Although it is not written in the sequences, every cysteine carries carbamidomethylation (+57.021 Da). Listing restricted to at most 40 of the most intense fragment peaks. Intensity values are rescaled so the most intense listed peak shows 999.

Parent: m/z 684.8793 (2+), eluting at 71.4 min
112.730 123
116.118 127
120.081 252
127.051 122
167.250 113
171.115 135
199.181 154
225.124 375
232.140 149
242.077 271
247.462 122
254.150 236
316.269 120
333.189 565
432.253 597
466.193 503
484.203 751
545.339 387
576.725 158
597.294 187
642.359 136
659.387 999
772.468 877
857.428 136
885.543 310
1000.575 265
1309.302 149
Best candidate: [-17.0265]-QLGSDLINLVTGR
Posterior probability: 99%
Also possible: none
Precursor error: +2.3 ppm
Explained intensity: 76%
Cleavages seen: 9 of 12
Species: Anaerostipes caccae
Order not fixed by the main ion series: Q1-L2, G3-S4, G12-R13
Identified fragments: 225.124: b2, 232.140: y2, 254.150: a3, 333.189: y3, 432.253: y4, 466.193: b5-H2O, 484.203: b5, 545.339: y5, 597.294: b6, 642.359: y6-NH3, 659.387: y6, 772.468: y7, 885.543: y8, 1000.575: y9

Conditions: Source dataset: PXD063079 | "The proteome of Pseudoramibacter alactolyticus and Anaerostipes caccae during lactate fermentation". The study covers Anaerostipes caccae and Pseudoramibacter alactolyticus. Conditions of this sample: material: cells; time: mid-exponential phase. Digested with trypsin. For these measurements the instrument was Q Exactive and fragmentation was done by HCD.